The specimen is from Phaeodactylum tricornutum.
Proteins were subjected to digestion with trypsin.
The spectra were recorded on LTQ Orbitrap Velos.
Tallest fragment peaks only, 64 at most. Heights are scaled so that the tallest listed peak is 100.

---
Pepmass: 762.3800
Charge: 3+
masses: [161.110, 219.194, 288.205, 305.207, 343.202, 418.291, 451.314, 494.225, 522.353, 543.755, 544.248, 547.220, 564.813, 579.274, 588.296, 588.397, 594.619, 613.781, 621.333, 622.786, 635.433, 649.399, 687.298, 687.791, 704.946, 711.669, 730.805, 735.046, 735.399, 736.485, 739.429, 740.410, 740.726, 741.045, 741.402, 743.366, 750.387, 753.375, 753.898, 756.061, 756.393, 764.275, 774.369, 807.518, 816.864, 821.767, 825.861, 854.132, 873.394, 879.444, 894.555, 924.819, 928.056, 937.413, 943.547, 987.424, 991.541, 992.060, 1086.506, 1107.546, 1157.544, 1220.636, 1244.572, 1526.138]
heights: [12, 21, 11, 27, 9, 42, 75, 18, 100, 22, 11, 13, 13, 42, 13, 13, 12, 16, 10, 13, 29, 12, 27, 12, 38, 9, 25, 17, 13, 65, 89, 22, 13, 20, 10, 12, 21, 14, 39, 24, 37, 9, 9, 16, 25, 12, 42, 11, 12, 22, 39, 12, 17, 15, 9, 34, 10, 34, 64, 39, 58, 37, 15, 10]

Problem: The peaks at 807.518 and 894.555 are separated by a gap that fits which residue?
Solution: The gap amounts to 87.037; the matching residue is serine (S) at residue mass 87.032.

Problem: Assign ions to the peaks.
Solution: 451.31 -> y_1; 522.35 -> y_2; 635.43 -> y_3; 736.49 -> y_4; 807.52 -> y_5; 894.56 -> y_6; 564.81 -> y_8++; 987.42 -> b_6; 1086.51 -> b_7; 1157.54 -> b_8; 1244.57 -> b_9; 756.39 -> precursor-H2O+++

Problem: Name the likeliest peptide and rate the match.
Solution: (+304.21)-M(+15.99)DAYDAVASM(+15.99)SATLAK(+304.21)
Reliability: 0.90

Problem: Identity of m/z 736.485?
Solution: m/z 736.485, ion y_4, the last 4 residues (TLAK), charge 1+.

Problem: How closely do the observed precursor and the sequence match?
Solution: The deviation from the calculated m/z of 762.3920 is -15.7 ppm.